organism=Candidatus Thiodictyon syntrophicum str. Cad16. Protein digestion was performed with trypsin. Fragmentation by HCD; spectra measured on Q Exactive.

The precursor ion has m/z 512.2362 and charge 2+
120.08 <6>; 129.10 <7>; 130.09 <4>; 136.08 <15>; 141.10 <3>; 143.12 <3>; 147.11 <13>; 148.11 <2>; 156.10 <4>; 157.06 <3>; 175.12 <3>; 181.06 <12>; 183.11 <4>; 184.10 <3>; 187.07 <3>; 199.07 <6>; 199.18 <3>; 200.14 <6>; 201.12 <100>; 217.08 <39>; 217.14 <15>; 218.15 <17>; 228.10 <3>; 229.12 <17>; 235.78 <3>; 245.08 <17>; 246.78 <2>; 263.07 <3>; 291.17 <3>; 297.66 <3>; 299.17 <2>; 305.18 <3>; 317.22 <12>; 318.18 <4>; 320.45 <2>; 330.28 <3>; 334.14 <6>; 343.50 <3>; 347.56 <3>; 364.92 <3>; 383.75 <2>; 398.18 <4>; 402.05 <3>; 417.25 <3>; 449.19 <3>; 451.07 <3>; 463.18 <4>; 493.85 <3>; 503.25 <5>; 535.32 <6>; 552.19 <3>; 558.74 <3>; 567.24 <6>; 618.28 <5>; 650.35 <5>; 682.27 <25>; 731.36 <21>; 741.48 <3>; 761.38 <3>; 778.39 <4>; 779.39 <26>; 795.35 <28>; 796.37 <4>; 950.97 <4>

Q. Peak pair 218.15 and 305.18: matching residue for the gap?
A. A residue mass of 87.03, that of serine (S), matches the observed gap of 87.03.

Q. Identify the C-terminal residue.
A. It is lysine (K).

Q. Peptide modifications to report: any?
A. Yes, namely oxidation on M5.

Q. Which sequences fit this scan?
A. DILDM(ox)DSAK (secure, 99%)

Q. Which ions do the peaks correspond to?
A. 201.12 a2, 795.35 y7, 682.27 y6, 731.36 y7-CH4SO, 218.15 y2, 229.12 b2, 147.11 y1, 129.10 y1-H2O, 200.14 y2-H2O, 567.24 y5, 503.25 y5-CH4SO, 618.28 y6-CH4SO, 398.18 y7++, 130.09 y1-NH3, 263.07 int(DM(ox)), 305.18 y3

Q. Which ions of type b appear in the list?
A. b2.

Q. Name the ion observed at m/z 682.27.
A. m/z 682.27 = y6; the last 6 residues (DMDSAK), charge 1+.

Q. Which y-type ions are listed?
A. y1, y2, y3, y5, y6 and y7.